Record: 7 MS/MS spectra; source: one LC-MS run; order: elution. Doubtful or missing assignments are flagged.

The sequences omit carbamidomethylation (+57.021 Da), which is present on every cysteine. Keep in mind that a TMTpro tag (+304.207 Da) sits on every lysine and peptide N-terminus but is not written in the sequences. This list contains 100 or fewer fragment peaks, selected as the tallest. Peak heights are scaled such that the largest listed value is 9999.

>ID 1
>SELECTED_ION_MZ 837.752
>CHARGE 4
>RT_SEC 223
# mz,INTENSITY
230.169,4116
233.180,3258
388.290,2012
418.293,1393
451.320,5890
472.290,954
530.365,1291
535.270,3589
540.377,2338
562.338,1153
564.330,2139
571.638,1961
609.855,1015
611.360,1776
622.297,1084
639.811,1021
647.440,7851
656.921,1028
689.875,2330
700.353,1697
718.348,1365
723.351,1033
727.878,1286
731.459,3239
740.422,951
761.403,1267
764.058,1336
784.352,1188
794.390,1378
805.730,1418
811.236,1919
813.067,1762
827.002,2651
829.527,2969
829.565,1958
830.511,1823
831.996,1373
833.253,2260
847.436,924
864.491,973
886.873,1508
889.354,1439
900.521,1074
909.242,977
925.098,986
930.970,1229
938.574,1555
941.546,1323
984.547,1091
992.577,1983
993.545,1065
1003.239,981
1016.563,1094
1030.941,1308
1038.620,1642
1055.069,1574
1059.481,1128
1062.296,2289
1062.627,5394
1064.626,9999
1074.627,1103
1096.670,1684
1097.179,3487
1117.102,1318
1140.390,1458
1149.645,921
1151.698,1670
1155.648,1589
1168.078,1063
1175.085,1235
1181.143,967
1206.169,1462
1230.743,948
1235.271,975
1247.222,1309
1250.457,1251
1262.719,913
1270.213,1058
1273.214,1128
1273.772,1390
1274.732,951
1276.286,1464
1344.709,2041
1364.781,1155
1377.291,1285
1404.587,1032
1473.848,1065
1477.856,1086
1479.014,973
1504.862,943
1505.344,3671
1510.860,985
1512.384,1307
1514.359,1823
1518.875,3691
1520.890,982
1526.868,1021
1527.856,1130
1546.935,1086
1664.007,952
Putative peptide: DDSTKPKPEEEVKPVK with an M+1 precursor (0.99)
Monoisotopic mass: 3345.9826 Da
Cleavages seen: 8 of 15
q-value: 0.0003
Identified fragments: 647.440 -> y3; 451.320 -> y1; 535.270 -> b2; 1097.179 -> y11^2 M+1; 731.459 -> y11^3; 540.377 -> y4^2; 833.253 -> prec-NH3^4; 1096.670 -> y11^2; 1155.648 -> b5; 831.996 -> y9^2; 562.338 -> b7^3; 622.297 -> b3; 723.351 -> b4; 909.242 -> y13^3

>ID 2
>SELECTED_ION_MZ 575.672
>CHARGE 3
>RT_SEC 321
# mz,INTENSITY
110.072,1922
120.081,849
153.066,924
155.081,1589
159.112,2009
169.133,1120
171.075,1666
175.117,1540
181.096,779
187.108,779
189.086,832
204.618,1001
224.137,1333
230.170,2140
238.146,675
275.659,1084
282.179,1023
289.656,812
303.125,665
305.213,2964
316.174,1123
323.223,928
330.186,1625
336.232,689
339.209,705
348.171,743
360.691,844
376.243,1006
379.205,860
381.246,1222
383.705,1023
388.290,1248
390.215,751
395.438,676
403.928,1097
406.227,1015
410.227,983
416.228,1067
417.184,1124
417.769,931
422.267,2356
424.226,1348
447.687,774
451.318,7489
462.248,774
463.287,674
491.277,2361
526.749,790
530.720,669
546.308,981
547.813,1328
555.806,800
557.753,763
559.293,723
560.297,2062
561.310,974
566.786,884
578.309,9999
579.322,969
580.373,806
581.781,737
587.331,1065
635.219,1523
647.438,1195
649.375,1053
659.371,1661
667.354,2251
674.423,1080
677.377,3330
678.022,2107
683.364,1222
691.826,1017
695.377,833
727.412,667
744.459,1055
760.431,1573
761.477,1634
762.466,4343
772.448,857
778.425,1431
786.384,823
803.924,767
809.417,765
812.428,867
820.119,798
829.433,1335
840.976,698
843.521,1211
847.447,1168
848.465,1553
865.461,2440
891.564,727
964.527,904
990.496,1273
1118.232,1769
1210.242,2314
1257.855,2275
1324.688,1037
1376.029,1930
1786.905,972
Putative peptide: unassigned

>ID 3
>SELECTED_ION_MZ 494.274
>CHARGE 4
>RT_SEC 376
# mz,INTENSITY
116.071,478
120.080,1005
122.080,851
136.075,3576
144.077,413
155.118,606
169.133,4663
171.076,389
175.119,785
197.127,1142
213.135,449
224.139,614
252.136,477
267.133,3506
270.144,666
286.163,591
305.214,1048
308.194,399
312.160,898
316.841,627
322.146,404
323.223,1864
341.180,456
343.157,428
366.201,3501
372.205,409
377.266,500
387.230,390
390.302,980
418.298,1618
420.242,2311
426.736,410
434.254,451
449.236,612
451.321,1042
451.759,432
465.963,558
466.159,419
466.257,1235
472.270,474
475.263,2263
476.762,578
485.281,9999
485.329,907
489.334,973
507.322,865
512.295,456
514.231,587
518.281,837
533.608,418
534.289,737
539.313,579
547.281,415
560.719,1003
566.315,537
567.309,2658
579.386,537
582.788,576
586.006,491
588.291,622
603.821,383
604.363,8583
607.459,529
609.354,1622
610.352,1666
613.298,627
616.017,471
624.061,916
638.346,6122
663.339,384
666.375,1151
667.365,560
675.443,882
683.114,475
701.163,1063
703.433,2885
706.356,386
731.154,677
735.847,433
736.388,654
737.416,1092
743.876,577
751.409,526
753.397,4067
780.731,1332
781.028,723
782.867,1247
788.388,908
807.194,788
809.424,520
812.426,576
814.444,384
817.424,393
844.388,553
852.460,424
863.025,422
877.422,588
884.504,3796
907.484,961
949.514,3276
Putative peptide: DFAVSTVPVSGPSHLR with an M+1 precursor (0.99)
Monoisotopic mass: 1972.0703 Da
Cleavages seen: 12 of 15
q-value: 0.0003
Identified fragments: 638.346 -> b3; 753.397 -> y7; 949.514 -> y9; 567.309 -> b2; 420.242 -> b1; 475.263 -> y9^2; 610.352 -> a3; 609.354 -> y5; 466.257 -> y9-H2O^2; 666.375 -> y6; 737.416 -> b4; 305.214 -> tag ion; 120.080 -> immonium F; 907.484 -> b6-H2O; 175.119 -> y1; 736.388 -> y7-NH3; 539.313 -> a2; 566.315 -> y11-H2O^2; 341.180 -> internal PVSG; 512.295 -> y4; 213.135 -> y3^2; 852.460 -> y8; 426.736 -> y8^2

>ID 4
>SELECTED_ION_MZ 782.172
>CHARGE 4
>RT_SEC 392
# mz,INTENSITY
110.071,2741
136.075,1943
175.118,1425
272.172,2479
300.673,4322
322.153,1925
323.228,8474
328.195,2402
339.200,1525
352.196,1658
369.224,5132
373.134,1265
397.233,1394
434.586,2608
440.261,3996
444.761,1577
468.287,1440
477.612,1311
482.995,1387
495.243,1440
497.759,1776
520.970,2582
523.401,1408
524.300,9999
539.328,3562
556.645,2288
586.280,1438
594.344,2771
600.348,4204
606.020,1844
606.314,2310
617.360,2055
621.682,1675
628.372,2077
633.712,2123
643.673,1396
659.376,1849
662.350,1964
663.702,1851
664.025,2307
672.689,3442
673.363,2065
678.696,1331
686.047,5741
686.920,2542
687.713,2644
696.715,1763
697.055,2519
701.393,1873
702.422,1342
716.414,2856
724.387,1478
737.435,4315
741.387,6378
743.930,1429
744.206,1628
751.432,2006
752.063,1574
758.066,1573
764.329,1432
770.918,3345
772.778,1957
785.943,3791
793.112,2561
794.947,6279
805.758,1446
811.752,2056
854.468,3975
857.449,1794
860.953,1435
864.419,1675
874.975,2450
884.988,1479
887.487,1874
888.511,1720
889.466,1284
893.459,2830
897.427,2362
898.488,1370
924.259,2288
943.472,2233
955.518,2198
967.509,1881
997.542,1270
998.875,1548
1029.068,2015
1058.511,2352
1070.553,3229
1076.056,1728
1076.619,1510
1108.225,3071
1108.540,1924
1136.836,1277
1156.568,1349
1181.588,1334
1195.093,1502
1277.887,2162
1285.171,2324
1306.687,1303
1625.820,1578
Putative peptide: no peptide assigned

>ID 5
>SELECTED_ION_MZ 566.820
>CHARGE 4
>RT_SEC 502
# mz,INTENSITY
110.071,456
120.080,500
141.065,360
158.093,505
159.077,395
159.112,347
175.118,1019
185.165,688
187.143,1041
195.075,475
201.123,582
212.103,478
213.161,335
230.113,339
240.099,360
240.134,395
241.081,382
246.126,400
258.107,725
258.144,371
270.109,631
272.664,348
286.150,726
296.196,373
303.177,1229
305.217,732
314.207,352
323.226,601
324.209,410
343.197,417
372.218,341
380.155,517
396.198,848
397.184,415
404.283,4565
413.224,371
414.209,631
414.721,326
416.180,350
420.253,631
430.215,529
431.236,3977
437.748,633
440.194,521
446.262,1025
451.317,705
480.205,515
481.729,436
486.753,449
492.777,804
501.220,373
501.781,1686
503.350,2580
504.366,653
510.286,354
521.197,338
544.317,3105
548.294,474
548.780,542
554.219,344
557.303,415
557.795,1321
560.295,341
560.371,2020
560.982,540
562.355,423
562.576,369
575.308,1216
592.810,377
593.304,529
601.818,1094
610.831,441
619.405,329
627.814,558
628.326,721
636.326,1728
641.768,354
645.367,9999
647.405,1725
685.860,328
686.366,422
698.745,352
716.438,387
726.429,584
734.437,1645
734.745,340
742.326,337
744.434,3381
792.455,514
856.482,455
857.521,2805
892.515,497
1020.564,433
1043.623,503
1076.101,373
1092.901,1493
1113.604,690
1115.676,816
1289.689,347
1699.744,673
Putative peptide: VVGSSGTQEASVLVTIQQR with an M+1 precursor (0.99)
Monoisotopic mass: 2262.2504 Da
Cleavages seen: 14 of 18
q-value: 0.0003
Identified fragments: 645.367 -> y5; 404.283 -> b1; 431.236 -> y3; 744.434 -> y6; 544.317 -> y4; 857.521 -> y7; 503.350 -> b2; 560.371 -> b3; 647.405 -> b4; 734.437 -> b5; 303.177 -> y2; 175.118 -> y1; 305.217 -> tag ion; 286.150 -> y2-NH3; 258.107 -> internal QE; 185.165 -> internal VL-CO; 414.209 -> y3-NH3; 726.429 -> y6-H2O; 201.123 -> internal VT; 158.093 -> y1-NH3; 1043.623 -> y9; 212.103 -> internal TQ-H2O; 1020.564 -> b8; 343.197 -> internal TIQ; 159.077 -> internal GT; 240.134 -> internal ASV-H2O; 296.196 -> internal LVT-H2O; 258.144 -> internal ASV; 413.224 -> y3-H2O; 141.065 -> internal GT-H2O; 240.099 -> internal QE-H2O; 314.207 -> internal LVT; 416.180 -> internal GTQE; 272.664 -> y4^2; 230.113 -> internal TQ; 213.161 -> internal VL; 619.405 -> a4

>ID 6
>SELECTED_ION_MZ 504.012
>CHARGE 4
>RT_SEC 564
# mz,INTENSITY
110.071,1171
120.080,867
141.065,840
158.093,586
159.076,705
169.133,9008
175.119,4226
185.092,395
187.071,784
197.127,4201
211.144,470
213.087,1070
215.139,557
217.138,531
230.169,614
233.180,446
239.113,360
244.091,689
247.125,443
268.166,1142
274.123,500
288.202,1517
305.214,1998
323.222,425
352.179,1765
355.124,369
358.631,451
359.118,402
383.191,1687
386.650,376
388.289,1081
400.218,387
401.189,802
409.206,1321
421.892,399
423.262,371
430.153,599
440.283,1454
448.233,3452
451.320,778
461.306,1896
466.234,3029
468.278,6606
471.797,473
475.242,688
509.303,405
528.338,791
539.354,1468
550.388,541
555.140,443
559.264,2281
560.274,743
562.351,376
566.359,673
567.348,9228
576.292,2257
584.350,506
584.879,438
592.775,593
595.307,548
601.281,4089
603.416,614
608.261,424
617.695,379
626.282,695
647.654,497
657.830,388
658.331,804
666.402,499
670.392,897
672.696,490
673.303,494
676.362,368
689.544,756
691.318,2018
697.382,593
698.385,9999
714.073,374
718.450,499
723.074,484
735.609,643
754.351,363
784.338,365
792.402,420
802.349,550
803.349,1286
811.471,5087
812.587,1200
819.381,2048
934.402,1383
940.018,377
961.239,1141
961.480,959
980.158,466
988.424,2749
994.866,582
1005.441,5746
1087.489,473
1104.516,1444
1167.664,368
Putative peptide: YVMLPVADQDQCIR with an M+1 precursor (0.99)
Monoisotopic mass: 2011.0192 Da
Cleavages seen: 13 of 13
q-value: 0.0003
Identified fragments: 698.385 -> b3; 567.348 -> b2; 169.133 -> internal PV-CO; 468.278 -> b1; 1005.441 -> y8; 811.471 -> b4; 175.119 -> y1; 197.127 -> internal PV; 601.281 -> y10^2; 448.233 -> y3; 988.424 -> y8-NH3; 559.264 -> y4-NH3; 576.292 -> y4; 819.381 -> y6; 691.318 -> y5; 305.214 -> tag ion; 383.191 -> internal PVAD; 288.202 -> y2; 539.354 -> a2; 440.283 -> a1; 1104.516 -> y9; 934.402 -> y7; 803.349 -> y6-NH3 M+1; 268.166 -> internal PVA; 670.392 -> a3; 658.331 -> y11^2 M+1; 401.189 -> y6-H2O^2; 187.071 -> internal AD; 159.076 -> internal AD-CO; 244.091 -> internal DQ; 430.153 -> internal ADQD; 592.775 -> y10-NH3^2; 158.093 -> y1-NH3; 802.349 -> y6-NH3; 274.123 -> internal CI; 673.303 -> y5-H2O; 1087.489 -> y9-NH3; 211.144 -> internal LP; 359.118 -> internal DQD; 657.830 -> y11^2

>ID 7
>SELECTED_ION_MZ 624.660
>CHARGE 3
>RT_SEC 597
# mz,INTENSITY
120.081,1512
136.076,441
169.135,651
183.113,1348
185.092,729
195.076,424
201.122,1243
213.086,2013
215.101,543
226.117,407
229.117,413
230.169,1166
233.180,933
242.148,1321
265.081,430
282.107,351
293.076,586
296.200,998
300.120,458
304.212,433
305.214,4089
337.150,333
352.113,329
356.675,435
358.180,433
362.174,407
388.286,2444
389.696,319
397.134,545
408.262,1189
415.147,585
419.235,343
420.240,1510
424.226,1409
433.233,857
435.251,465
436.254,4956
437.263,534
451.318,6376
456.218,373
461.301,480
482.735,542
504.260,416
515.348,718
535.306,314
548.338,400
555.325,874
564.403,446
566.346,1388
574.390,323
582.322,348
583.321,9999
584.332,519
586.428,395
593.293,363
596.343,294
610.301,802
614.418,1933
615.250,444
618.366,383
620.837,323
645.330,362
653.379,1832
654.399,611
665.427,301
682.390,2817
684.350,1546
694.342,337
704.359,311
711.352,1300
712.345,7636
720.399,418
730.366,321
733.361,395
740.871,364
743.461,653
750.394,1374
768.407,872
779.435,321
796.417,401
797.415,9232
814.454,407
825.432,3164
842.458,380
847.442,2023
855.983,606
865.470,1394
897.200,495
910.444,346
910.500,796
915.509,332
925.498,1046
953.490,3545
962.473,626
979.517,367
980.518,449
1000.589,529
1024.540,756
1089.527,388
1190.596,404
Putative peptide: MFVDLN[-17.0265]PDSDK (0.75); or none of these (0.25)
Identified fragments: 583.321 -> b2; 797.415 -> b4; 451.318 -> y1; 436.254 -> b1; 305.214 -> tag ion; 682.390 -> b3; 847.442 -> y5-H2O; 213.086 -> internal PD; 653.379 -> y3; 120.081 -> immonium F; 424.226 -> y5-H2O^2; 566.346 -> y2; 750.394 -> y4-H2O; 201.122 -> internal DL-CO; 408.262 -> a1; 555.325 -> a2; 768.407 -> y4; 433.233 -> y5^2; 910.500 -> b5; 185.092 -> internal PD-CO; 962.473 -> y6; 654.399 -> a3; 415.147 -> internal PDSD; 397.134 -> internal N[-17.0265]PDS; 215.101 -> internal VD; 300.120 -> internal PDS; 195.076 -> internal N[-17.0265]P; 229.117 -> internal DL; 1190.596 -> y8; 548.338 -> y2-H2O; 645.330 -> y9^2; 282.107 -> internal PDS-H2O

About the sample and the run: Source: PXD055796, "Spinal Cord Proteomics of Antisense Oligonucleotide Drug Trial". The origin of the sample is Homo sapiens. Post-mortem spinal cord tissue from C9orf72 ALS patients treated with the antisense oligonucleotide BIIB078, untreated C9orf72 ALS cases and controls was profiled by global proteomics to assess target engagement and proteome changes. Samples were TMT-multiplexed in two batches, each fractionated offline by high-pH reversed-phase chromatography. Sample conditions: run type: fraction series; material: spinal cord tissue; extract: high-pH reversed-phase peptide fraction; fraction: 87. Digestion protease: trypsin. Fragmentation was carried out by HCD, with Orbitrap Astral as the instrument.